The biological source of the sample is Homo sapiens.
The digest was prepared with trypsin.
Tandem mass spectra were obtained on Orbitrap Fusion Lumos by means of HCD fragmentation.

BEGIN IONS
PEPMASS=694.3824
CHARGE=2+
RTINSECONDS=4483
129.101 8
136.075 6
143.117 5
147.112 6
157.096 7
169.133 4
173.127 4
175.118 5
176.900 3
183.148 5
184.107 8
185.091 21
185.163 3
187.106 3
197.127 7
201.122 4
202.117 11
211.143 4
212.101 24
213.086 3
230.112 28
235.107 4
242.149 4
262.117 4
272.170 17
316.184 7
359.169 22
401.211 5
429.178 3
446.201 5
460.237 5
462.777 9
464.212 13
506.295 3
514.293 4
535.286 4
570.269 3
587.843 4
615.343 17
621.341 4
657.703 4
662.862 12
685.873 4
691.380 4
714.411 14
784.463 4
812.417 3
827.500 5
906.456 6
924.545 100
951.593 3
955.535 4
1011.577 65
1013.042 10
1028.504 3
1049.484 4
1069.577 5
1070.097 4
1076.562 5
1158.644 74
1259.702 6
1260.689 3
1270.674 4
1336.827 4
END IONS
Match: (cam)-ATFSPIVTLEPR (confidence 80%); something else (confidence 20%)
Annotation:
924.545  y8
1158.644  y10
1011.577  y9
230.112  b2
212.101  b2-H2O
359.169  b3-H2O
185.091  SP internal
272.170  y2
615.343  y5
714.411  y6
464.212  b4
202.117  a2
462.777  y8++
157.096  SP-CO internal
1259.702  y11
401.211  y3
446.201  b4-H2O
175.118  y1
183.148  PI-CO internal
827.500  y7
173.127  VT-CO internal
235.107  FS internal
621.341  y11-H2O++
201.122  VT internal
514.293  y4
211.143  PI internal
506.295  y9++